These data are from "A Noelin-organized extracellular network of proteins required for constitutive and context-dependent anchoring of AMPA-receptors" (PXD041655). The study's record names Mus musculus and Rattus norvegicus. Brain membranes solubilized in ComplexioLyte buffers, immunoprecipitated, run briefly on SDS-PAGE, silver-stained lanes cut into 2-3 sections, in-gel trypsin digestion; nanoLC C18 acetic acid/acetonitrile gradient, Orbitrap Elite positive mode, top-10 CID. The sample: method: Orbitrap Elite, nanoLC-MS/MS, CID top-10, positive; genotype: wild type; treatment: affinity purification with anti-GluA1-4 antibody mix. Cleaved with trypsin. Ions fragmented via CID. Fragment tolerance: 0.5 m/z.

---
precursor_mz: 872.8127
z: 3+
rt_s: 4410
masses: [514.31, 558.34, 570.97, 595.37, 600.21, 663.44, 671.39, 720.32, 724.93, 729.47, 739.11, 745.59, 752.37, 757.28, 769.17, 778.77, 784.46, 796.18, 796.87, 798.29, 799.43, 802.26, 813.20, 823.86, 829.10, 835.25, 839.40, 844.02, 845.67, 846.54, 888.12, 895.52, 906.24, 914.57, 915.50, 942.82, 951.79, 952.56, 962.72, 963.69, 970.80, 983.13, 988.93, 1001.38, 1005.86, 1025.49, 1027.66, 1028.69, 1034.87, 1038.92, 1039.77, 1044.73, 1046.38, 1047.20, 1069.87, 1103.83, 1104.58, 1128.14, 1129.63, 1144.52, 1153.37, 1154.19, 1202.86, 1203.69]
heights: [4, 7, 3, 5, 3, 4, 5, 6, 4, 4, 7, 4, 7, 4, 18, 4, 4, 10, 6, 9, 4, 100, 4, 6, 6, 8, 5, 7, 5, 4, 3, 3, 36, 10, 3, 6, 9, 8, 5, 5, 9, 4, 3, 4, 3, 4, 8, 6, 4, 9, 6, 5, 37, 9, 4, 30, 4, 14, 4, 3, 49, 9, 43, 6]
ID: LVVVDC[+47.9847]ESERLNAILGQIVKLEK
Confidence in the match: very likely
Elemental formula: C113H198N30O38S; Error: -1.6 ppm; Share of listed intensity explained: 59%; Bond coverage: 12 of 22; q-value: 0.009; Observed mass: 2615.416 Da; Order not fixed by the main ion series: S8-E9, R10-L11, N12-I14, G16-Q17, I18-K23
Fragment annotation: {"663.44": "y12++", "729.47": "y6", "769.17": "y20+++", "798.29": "y14++", "802.26": "y21+++", "835.25": "y22+++", "906.24": "y16++", "914.57": "y8", "915.50": "y8 M+1", "970.80": "y17++", "1027.66": "y9", "1028.69": "y9 M+1", "1046.38": "y18++", "1103.83": "y19++", "1153.37": "y20++", "1202.86": "y21++"}